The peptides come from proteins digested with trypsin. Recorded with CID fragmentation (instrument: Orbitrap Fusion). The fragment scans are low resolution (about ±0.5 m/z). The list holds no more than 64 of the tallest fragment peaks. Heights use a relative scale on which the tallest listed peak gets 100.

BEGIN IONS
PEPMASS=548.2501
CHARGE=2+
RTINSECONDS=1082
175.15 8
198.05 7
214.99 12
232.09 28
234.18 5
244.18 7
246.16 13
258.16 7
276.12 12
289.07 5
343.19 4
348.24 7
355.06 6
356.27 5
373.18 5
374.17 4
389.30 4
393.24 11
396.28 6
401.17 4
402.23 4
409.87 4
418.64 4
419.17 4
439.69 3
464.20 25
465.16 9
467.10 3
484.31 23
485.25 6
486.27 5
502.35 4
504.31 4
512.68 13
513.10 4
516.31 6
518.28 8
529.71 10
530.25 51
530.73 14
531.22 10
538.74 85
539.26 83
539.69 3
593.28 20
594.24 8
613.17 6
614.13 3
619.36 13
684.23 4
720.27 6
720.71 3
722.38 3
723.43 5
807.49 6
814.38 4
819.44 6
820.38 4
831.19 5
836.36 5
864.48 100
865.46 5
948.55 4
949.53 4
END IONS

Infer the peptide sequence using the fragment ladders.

The neutral mass of the precursor (m/z 548.2501, 2+) is 1094.486 Da.

y series read C-terminus first; origin at water plus a proton (19.018):
y2 276.12: +257.10 = a gap that could be A + W, or C(+57.02) + P, or E + K/Q, or R + T
y3 389.30: +113.18 = L/I
y4 518.28: +128.98 = E
y5 619.36: +101.08 = T
y7 807.49: +188.13 = a gap that could be G + M, or S + T
y8 864.48: +56.99 = G
What remains between the final y ion and the whole peptide (MH+)? 231.01 = a gap that could be A + C(+57.02)

Here is the b series, read from the N-terminus and starting from a proton (1.007):
b2 232.09: +231.08 = a gap that could be A + C(+57.02)
b3 289.07: +56.98 = G
b? 820.38: +531.31 = a gap of unknown composition
b? 949.53: +129.15 = E
Gap between the last b ion and the whole peptide (MH+, less water): 127.95 = K/Q

Putting the steps together: (231.08 Da)G(188.13 Da)TELE(K/Q). This is not a full sequence. Any L could be I.

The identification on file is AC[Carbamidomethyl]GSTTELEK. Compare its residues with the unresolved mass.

- AC[Carbamidomethyl]: calculated 231.068, observed 231.08
- ST: calculated 188.080, observed 188.13
The whole peptide comes to 1094.491 Da, against 1094.486 measured.

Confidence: firm
Peak labels: [(232.09, "b2"), (258.16, "y2-H2O"), (276.12, "y2"), (289.07, "b3"), (348.24, "a4"), (389.30, "y3"), (512.68, "y9^2+"), (518.28, "y4"), (539.26, "p-H2O^2+"), (619.36, "y5"), (807.49, "y7"), (820.38, "b8"), (864.48, "y8"), (865.46, "y8 isotope"), (949.53, "b9")]